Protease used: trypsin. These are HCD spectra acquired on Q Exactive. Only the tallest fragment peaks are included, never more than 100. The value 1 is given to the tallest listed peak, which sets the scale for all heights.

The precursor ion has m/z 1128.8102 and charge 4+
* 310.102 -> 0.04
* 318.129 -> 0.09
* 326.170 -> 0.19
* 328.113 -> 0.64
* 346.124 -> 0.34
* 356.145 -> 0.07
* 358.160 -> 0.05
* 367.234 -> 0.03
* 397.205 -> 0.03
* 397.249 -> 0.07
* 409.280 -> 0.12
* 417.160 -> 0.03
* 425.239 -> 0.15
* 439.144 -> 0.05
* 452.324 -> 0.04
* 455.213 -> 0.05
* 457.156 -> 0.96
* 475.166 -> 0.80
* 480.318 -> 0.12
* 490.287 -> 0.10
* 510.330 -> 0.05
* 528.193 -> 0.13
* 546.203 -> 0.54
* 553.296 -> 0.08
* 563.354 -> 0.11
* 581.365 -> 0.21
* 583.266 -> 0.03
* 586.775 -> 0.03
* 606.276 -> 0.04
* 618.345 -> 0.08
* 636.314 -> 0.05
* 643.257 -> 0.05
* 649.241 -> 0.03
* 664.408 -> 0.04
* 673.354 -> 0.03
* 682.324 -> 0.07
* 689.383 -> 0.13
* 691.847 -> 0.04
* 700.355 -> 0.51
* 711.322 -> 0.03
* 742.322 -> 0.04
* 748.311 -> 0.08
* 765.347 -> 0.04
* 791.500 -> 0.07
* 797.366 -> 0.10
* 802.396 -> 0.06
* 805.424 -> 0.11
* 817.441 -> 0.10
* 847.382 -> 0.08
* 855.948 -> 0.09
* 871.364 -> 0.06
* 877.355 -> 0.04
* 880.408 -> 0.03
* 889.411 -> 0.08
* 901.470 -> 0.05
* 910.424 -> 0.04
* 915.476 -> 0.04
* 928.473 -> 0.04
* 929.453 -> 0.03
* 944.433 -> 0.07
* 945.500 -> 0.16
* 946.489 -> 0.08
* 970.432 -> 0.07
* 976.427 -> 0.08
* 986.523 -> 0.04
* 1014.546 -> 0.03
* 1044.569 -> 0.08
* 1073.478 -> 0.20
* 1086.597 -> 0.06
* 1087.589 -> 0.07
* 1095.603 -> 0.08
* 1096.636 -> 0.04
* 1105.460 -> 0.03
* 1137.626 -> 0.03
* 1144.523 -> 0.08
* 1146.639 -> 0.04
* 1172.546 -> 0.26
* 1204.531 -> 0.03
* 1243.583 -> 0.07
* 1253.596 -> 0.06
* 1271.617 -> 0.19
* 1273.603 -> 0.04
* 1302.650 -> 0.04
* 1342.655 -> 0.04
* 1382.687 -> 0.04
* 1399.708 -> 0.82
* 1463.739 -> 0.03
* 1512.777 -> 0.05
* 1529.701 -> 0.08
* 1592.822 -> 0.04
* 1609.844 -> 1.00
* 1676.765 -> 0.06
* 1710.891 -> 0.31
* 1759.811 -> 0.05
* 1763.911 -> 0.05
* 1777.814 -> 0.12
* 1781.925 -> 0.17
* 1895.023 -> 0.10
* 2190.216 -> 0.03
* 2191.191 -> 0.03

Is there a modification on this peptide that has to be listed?
Yes. Reportable: acetylation on the N-terminus.

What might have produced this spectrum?
[Acetyl]-SDTEAPVEVQEDFEVVEEFTPVVLATPIPEEVQQAQTEIK (0.99)

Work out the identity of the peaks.
mz,ion
318.13,a(3)
326.17,PVE internal
328.11,b(3)-H2O
346.12,b(3)
356.15,PEE internal
358.16,VEE internal
397.21,EAPV internal
409.28,PVVL internal
417.16,DTEA internal
425.24,PVEV internal
455.21,PEEV internal
457.16,b(4)-H2O
475.17,b(4)
480.32,PVVLA internal
490.29,y(4)
528.19,b(5)-H2O
546.20,b(5)
553.30,PVEVQ internal
581.37,PVVLAT internal
618.35,y(5)
643.26,b(6)
689.38,y(6)
691.85,y(12)-NH3++
700.36,y(12)++
742.32,b(7)
805.42,y(14)++
817.44,y(7)
855.95,y(15)++
871.36,b(8)
928.47,y(8)-NH3
945.50,y(8)
970.43,b(9)
1044.57,y(9)
1086.60,y(20)-H2O++
1095.60,y(20)++
1302.65,y(11)
1382.69,y(12)-NH3
1399.71,y(12)
1512.78,y(13)
1592.82,y(14)-NH3
1609.84,y(14)
1710.89,y(15)
1763.91,y(16)-H2O
1781.93,y(16)
1895.02,y(17)
2190.22,y(20)

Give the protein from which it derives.
Small ribosomal subunit protein uS7 (RPS5, P26783), residues 2 to 41.

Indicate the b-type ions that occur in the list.
b3, b4, b5, b6, b7, b8 and b9.

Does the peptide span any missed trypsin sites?
Missed cleavages: none.

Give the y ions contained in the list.
y4, y5, y6, y7, y8, y9, y11, y12, y13, y14, y15, y16, y17 and y20.